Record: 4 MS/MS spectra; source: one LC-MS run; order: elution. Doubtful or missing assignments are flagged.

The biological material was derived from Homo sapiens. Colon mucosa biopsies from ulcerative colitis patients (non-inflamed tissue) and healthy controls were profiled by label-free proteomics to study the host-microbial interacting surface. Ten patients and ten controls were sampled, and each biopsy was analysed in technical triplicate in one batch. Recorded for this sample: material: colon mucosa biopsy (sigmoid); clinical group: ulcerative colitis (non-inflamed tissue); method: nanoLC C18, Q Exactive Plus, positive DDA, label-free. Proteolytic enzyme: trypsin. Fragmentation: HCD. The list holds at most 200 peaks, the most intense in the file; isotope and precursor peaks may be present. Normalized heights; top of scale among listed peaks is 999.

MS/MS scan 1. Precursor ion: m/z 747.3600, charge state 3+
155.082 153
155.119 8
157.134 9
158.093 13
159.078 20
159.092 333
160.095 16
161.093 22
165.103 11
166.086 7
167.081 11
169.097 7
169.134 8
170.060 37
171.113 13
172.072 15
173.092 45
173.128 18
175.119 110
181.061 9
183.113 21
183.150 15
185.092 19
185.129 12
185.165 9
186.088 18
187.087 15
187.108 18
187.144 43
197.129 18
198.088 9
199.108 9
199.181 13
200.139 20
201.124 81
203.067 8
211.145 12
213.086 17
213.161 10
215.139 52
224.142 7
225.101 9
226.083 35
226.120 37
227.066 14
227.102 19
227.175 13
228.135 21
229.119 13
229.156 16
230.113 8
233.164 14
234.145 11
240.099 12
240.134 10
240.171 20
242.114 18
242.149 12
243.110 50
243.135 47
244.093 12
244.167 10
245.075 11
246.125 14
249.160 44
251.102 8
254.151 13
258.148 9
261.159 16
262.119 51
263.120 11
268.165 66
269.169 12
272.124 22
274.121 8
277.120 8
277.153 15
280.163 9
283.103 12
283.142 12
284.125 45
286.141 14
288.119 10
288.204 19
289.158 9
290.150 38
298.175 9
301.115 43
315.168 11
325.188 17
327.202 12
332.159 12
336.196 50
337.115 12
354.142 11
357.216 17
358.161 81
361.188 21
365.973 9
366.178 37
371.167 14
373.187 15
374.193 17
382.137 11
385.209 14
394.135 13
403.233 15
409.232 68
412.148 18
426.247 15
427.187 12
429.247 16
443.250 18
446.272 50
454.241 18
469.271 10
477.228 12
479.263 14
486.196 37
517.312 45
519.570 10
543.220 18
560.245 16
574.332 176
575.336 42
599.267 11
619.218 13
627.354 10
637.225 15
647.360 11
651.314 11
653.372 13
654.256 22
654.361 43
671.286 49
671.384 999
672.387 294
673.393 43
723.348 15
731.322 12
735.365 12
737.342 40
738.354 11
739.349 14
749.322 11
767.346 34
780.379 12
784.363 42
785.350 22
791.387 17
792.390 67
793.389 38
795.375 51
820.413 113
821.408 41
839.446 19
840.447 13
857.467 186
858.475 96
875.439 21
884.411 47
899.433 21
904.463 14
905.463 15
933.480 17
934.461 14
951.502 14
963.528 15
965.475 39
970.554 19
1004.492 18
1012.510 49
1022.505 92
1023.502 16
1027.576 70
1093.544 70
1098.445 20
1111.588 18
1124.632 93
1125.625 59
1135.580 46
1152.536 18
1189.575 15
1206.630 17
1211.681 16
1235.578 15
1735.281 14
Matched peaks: 155.082 [int PG], 158.093 [y1-NH3], 159.078 [int GT], 159.092 [imm(W)], 160.095 [imm(W) 13C], 167.081 [int SP-H2O], 171.113 [int GL], 175.119 [y1], 185.092 [int SP], 186.088 [int GQ], 187.144 [int TI-CO], 197.129 [int TI-H2O], 203.067 [int DS], 215.139 [int TI], 225.101 [b2-H2O], 226.083 [b2-NH3], 226.120 [int PGA], 230.113 [int AGT], 242.114 [int SPG], 242.149 [int QL], 243.110 [b2], 243.135 [int LE], 244.093 [int QD], 268.165 [int PGL], 269.169 [int PGL 13C], 283.142 [int PGAG], 288.204 [y2], 301.115 [int QDG], 336.196 [y7++], 354.142 [b3-NH3], 358.161 [int LED], 371.167 [b3], 429.247 [y4-NH3], 446.272 [y4], 486.196 [b4], 517.312 [y5], 543.220 [b5], 574.332 [y6], 575.336 [y6 13C], 653.372 [y7-H2O], 654.256 [b6-NH3], 654.361 [y7-NH3], 671.286 [b6], 671.384 [y7], 672.387 [y7 13C], 673.393 [y7 13C2], 767.346 [b7-NH3], 784.363 [b7], 839.446 [y8-H2O], 840.447 [y8-H2O 13C], 857.467 [y8], 858.475 [y8 13C], 970.554 [y9], 1027.576 [y10], 1098.445 [b10-NH3], 1124.632 [y11]
Match: NQQDGQLEDSPGLWPGAGTIR selected as M+1
ID confidence: 85%
Molecular formula: C95H147N29O34

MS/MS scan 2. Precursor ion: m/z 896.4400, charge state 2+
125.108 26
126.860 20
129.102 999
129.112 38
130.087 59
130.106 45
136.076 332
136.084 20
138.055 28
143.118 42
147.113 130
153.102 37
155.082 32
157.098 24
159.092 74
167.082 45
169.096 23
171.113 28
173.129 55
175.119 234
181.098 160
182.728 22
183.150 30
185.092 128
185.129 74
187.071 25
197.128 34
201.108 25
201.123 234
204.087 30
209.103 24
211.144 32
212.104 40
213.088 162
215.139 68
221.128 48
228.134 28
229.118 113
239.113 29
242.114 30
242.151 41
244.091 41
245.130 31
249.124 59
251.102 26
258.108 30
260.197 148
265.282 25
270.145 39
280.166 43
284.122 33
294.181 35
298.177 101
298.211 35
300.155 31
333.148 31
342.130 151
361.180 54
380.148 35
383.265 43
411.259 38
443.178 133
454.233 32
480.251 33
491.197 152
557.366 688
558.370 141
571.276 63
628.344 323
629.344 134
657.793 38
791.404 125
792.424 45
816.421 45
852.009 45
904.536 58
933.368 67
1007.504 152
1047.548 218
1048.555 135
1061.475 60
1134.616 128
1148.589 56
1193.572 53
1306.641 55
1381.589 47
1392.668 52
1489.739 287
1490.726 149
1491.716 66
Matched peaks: 129.102 [y1-H2O], 130.087 [y1-NH3], 130.106 [y1-H2O 13C], 147.113 [y1], 260.197 [y2], 280.166 [int PSL-H2O], 298.177 [int PSL], 342.130 [int PDE], 411.259 [int PSLL], 443.178 [int PDET], 491.197 [int PMFD], 557.366 [y5], 558.370 [y5 13C], 1047.548 [y9], 1048.555 [y9 13C], 1148.589 [y10], 1392.668 [y12], 1489.739 [y13]
Match: [+43.0058]-MKPDETPMFDPSLLK
ID confidence: 99%
Molecular formula: C79H126N18O25S2

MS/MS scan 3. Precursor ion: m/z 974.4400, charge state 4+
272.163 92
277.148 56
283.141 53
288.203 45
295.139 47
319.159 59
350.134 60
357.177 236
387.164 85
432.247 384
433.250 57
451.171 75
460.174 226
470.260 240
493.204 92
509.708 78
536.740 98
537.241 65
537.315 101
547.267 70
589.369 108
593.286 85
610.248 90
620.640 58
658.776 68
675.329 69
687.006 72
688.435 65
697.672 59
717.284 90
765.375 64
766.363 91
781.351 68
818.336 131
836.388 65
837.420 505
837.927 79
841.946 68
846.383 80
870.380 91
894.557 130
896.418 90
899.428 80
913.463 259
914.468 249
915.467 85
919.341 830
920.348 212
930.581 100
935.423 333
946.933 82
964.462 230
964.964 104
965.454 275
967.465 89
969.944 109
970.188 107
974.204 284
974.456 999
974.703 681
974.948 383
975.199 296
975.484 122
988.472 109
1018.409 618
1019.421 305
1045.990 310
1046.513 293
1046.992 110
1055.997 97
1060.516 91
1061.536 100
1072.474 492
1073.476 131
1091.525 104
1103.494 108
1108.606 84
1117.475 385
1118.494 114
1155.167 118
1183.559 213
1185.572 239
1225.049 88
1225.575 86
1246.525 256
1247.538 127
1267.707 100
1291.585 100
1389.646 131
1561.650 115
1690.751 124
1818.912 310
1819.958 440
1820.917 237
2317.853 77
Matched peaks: 319.159 [y3], 350.134 [b6-H2O++], 357.177 [int QDL], 387.164 [b3], 432.247 [y4], 433.250 [y4 13C], 451.171 [b8-H2O++], 460.174 [b8++], 509.708 [b9++], 536.740 [y9++], 537.241 [y9++ 13C], 547.267 [y5], 593.286 [y10++], 658.776 [b12-NH3++], 675.329 [y6], 697.672 [y18+++], 717.284 [b6], 766.363 [y13++], 781.351 [b14++], 836.388 [y15-H2O++], 919.341 [b8], 920.348 [b8 13C], 935.423 [y8], 964.462 [y17++], 964.964 [y17++ 13C], 969.944 [precursor-NH3++++], 970.188 [precursor-NH3++++ 13C], 1018.409 [b9], 1019.421 [b9 13C], 1045.990 [y18++], 1072.474 [y9], 1073.476 [y9 13C], 1117.475 [b10], 1185.572 [y10], 1246.525 [b11], 1247.538 [b11 13C], 1561.650 [b14]
Match: RDDSNESDVVESLDEIYHTGTFAQIHEMQDLGDK selected as M+1
ID confidence: 60%
Alternatives: RDDSNESDVVESLDEIYHTGTFAQ[+0.9840]IHEMQDLGDK, probability 30%

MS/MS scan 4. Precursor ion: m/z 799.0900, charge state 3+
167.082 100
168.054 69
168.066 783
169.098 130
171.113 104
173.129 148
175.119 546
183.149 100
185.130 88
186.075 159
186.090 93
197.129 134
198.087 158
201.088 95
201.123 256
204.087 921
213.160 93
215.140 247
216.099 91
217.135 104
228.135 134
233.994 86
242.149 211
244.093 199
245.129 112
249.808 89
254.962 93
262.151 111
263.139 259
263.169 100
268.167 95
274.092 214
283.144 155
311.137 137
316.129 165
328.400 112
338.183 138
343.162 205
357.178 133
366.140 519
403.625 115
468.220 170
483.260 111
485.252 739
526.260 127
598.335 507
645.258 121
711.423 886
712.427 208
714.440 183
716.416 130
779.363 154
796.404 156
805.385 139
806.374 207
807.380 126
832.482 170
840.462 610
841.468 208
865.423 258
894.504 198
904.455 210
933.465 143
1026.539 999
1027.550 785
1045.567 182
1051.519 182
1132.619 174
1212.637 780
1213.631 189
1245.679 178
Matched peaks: 173.129 [a2], 175.119 [y1], 198.087 [int SGA-H2O], 201.123 [b2], 216.099 [int SGA], 242.149 [int GAL], 338.183 [y2], 343.162 [int TPGS], 468.220 [y3-NH3], 483.260 [int PGSGAL], 485.252 [y3], 598.335 [y4], 711.423 [y5], 712.427 [y5 13C], 840.462 [y6], 841.468 [y6 13C], 1026.539 [y7], 1027.550 [y7 13C], 1212.637 [y9], 1213.631 [y9 13C]
Match: VTPGSGALQGQSVSVWELLFYR selected as M+1
ID confidence: 90%
Molecular formula: C110H168N28O32